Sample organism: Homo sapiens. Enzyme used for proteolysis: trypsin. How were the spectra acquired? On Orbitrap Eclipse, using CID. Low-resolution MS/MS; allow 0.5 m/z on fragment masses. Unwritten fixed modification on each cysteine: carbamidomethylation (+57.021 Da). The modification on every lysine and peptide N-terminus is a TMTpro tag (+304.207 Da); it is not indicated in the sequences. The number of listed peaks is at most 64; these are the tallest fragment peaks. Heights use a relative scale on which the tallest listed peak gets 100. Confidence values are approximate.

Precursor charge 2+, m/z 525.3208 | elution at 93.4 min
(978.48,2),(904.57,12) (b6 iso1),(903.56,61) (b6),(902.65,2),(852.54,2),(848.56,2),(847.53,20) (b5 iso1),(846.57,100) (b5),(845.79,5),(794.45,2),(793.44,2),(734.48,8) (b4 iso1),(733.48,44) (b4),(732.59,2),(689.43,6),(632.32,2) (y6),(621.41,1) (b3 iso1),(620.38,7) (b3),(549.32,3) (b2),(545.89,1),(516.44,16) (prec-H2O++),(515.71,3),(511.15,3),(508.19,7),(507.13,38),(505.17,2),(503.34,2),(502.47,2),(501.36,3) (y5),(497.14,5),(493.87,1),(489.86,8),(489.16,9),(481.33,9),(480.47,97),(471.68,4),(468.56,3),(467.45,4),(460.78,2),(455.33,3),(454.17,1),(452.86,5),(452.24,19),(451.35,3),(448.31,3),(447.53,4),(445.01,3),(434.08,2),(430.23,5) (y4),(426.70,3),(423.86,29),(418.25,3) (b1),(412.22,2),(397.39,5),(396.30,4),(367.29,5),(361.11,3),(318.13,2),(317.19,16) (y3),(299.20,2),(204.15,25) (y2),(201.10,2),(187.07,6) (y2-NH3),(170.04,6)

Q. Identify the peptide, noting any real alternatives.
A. LMALLGQ
Confidence: 0.99

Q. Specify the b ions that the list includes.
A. b1, b2, b3, b4, b5 and b6.

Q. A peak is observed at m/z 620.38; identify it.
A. Peak m/z 620.38 -> b3: the first 3 residues (LMA), charge 1+.

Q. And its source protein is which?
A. WD40 repeat-containing protein SMU1 (SMU1, Q2TAY7), residues 161 to 167.

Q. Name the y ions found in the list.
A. y2, y3, y4, y5 and y6.